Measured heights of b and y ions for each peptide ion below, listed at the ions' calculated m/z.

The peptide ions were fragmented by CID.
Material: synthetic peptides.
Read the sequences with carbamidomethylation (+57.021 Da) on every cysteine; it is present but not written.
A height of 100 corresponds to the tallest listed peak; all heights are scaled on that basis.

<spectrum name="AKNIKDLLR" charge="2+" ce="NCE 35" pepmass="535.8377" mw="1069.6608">
<mzs>175.119 200.139 258.661 278.184 288.203 314.182 322.708 379.250 392.240 401.287 427.266 436.272 448.782 500.319 516.314 555.361 644.409 670.388 757.493 783.472 871.536 896.556</mzs>
<intensities>10 24 2 2 5 14 4 4 2 56 39 100 2 36 50 8 92 17 49 3 94 13</intensities>
<label>"y1" "b2" "y4 2+" "b5 2+" "y2" "b3" "y5 2+" "y6 2+" "b7 2+" "y3" "b4" "y7 2+" "b8 2+" "y8 2+" "y4" "b5" "y5" "b6" "y6" "b7" "y7" "b8"</label>
</spectrum>

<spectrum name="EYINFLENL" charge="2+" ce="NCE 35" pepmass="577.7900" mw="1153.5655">
<mzs>246.145 293.113 375.187 406.197 488.271 520.240 635.340 667.309 749.383 780.393 862.467 909.435 1023.478 1025.530</mzs>
<intensities>33 7 40 11 100 20 20 80 29 55 4 38 20 9</intensities>
<label>"y2" "b2" "y3" "b3" "y4" "b4" "y5" "b5" "y6" "b6" "y7" "b7" "b8" "y8"</label>
</spectrum>

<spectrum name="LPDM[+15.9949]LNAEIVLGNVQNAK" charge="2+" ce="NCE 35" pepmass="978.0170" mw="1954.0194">
<mzs>326.171 332.193 460.251 473.206 528.314 559.320 586.291 673.363 700.333 730.384 741.917 771.371 843.468 872.949 900.413 921.475 942.537 1013.497 1055.621 1112.566 1184.663 1225.650 1255.700 1282.671 1369.743 1396.714 1482.828 1495.782 1623.841 1629.863 1737.884 1744.890 1808.921</mzs>
<intensities>2 6 9 11 1 13 9 16 12 100 1 13 91 4 28 10 85 24 52 47 46 35 29 7 34 10 8 8 3 4 3 3 2</intensities>
<label>"b3" "y3" "y4" "b4" "y10 2+" "y5" "b5" "y6" "b6" "y7" "y14 2+" "b7" "y8" "y16 2+" "b8" "y17 2+" "y9" "b9" "y10" "b10" "y11" "b11" "y12" "b12" "y13" "b13" "y14" "b14" "b15" "y15" "b16" "y16" "b17"</label>
</spectrum>

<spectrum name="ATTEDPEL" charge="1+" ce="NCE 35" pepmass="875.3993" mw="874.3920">
<mzs>358.197 403.182 473.224 518.209 602.267 615.262 703.314 744.305 804.362</mzs>
<intensities>100 1 33 34 4 7 18 59 2</intensities>
<label>"y3" "b4" "y4" "b5" "y5" "b6" "y6" "b7" "y7"</label>
</spectrum>

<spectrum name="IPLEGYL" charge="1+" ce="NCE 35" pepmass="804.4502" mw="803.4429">
<mzs>295.165 324.228 352.187 453.271 481.229 510.292 594.313 673.356 691.366</mzs>
<intensities>4 7 1 32 6 16 5 100 76</intensities>
<label>"y2" "b3" "y3" "b4" "y4" "b5" "y5" "b6" "y6"</label>
</spectrum>

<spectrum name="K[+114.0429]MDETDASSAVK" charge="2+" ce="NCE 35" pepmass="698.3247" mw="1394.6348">
<mzs>246.181 317.218 339.177 374.186 389.701 404.250 453.187 454.222 489.213 491.282 496.703 540.219 562.320 575.738 577.256 618.255 625.272 677.346 719.303 778.394 834.330 905.367 907.437 992.399 1022.464 1079.431 1150.468 1153.504 1249.536</mzs>
<intensities>3 7 5 19 1 6 14 6 19 9 1 3 30 8 4 11 22 23 6 28 16 5 31 6 100 1 8 12 18</intensities>
<label>"y2" "y3" "y7 2+" "b2" "y8 2+" "y4" "b7 2+" "y9 2+" "b3" "y5" "b8 2+" "b9 2+" "y6" "b10 2+" "y11 2+" "b4" "b11 2+" "y7" "b5" "y8" "b6" "b7" "y9" "b8" "y10" "b9" "b10" "y11" "b11"</label>
</spectrum>